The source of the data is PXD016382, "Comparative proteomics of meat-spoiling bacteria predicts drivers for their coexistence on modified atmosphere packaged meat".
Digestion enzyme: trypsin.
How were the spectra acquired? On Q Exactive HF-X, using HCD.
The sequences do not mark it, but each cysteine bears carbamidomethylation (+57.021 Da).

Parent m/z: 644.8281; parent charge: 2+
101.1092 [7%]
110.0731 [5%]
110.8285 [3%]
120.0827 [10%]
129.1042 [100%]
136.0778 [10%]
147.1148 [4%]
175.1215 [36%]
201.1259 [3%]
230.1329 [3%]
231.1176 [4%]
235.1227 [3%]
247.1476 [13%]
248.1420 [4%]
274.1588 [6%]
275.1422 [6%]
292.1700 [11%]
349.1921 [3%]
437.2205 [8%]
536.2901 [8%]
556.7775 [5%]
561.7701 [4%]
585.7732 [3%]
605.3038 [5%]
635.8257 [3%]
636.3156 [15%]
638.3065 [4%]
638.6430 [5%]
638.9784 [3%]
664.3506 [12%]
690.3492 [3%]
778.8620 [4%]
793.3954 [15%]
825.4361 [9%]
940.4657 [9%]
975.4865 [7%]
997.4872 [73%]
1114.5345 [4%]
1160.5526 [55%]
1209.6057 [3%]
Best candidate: KYGFEQVFDR
Match confidence: 0.99
Mass error: +13.1 ppm
Bonds covered: 8 of 9
Neutral mass: 1287.642 Da
Fragment annotation: {"a1": 101.1092, "immonium F": 120.0827, "immonium Y": 136.0778, "y1": 175.1215, "int(VF)": 247.1476, "b2-H2O": 274.1588, "b2-NH3": 275.1422, "b2": 292.1700, "b3": 349.1921, "y3": 437.2205, "y4": 536.2901, "precursor-H2O²⁺": 635.8257, "precursor-NH3²⁺": 636.3156, "y5": 664.3506, "y6": 793.3954, "y7": 940.4657, "y8": 997.4872, "b9": 1114.5345, "y9": 1160.5526}